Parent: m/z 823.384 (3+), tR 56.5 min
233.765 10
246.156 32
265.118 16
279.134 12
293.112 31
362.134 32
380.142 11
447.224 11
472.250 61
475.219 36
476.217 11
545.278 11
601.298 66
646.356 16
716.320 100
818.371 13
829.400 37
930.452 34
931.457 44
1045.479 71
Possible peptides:
1. YESIISTLC[+57.0215]ENLDTLDEPEAR, probability 90%
Elemental formula: C104H166N26O41S
Share of listed intensity explained: 81%
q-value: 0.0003
Source protein: AP complex subunit beta (NEZAVI_LOCUS11717, A0A9P0MS76)
Position in protein: 426-446
Measured neutral mass: 2467.130 Da
Order taken from the database: Y1-E2, I4-L12, P18-E19, A20-R21
Fragment ions: 246.156 = y2+, 265.118 = a2+, 293.112 = b2+, 362.134 = b3-H2O+, 380.142 = b3+, 472.250 = y4+, 475.219 = b4-H2O+, 601.298 = y5+, 716.320 = y6+, 829.400 = y7+, 930.452 = y8+, 1045.479 = y9+

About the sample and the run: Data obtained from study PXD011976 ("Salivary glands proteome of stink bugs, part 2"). Sampled organism(s): Nezara viridula. Sample conditions: material: salivary glands; sex and stage: mature female; extract: soluble protein extract, trypsin digest. Protease: trypsin. Instrument for these spectra: Q Exactive Plus.